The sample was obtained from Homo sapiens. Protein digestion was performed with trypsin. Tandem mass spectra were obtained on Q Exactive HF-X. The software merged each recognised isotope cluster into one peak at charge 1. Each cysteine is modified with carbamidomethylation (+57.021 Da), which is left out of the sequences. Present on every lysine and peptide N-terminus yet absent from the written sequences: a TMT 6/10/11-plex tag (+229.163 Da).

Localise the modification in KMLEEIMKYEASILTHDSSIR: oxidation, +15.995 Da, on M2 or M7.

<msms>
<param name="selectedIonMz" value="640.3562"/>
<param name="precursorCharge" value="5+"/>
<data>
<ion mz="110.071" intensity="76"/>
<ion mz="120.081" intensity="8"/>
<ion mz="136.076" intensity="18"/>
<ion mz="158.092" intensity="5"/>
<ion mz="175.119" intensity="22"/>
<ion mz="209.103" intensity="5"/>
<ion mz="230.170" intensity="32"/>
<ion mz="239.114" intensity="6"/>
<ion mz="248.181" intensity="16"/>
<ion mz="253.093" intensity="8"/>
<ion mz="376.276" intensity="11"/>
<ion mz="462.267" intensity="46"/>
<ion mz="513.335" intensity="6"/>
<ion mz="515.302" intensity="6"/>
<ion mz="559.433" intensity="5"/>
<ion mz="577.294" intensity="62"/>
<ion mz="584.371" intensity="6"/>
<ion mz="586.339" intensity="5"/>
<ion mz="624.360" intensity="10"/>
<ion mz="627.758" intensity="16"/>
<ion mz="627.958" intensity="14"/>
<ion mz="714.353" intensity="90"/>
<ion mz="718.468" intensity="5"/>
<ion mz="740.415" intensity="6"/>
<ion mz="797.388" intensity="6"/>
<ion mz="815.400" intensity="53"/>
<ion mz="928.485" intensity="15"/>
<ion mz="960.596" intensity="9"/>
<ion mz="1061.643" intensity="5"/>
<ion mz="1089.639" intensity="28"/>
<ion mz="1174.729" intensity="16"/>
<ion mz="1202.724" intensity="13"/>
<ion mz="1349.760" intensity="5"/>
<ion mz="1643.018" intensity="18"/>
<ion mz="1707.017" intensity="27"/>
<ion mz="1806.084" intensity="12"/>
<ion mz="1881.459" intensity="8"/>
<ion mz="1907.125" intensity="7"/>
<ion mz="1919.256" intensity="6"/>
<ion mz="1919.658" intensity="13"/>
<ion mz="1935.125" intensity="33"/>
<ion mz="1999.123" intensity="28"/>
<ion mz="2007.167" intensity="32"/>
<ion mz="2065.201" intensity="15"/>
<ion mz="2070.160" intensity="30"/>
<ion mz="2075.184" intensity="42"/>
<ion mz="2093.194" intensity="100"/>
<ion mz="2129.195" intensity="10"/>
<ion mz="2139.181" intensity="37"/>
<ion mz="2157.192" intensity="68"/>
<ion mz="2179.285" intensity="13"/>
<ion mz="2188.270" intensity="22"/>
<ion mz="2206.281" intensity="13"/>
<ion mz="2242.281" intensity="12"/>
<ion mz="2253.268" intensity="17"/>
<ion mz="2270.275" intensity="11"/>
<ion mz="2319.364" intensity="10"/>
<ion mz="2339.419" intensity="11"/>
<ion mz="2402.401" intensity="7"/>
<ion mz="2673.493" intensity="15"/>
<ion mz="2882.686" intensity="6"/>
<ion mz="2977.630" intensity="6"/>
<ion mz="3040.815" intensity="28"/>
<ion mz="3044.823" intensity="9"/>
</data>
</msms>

The modification is placed on M7, which gives KMLEEIM[Oxidation]KYEASILTHDSSIR. On the basis of b4 at 960.596, b5 at 1089.639 and b6 at 1202.724, the site that fits is M7, not M2.

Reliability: almost certain, 99%
Fragment assignments: b12-CH4SO = 2093.19, y6 = 714.35, imm H = 110.07, b12 = 2157.19, y5 = 577.29, y7 = 815.40, y4 = 462.27, b12-H2O = 2139.18, b10-CH4SO = 1935.13, intact tag = 230.17, b11 = 2070.16, b10 = 1999.12, b5 = 1089.64, b8 = 1707.02, y1 = 175.12, imm Y = 136.08, b8-CH4SO = 1643.02, b13-NH3 = 2253.27, a6 = 1174.73, y8 = 928.49, b6 = 1202.72, b13-CH4SO = 2206.28, a13 = 2242.28, b9-CH4SO = 1806.08, b13 = 2270.28, a12 = 2129.20, b14-CH4SO = 2319.36, b4 = 960.60, internal HD = 253.09, internal TH = 239.11, y7-H2O = 797.39, a5 = 1061.64, y1-NH3 = 158.09, b7 = 1349.76, b2 = 718.47, a1 = 559.43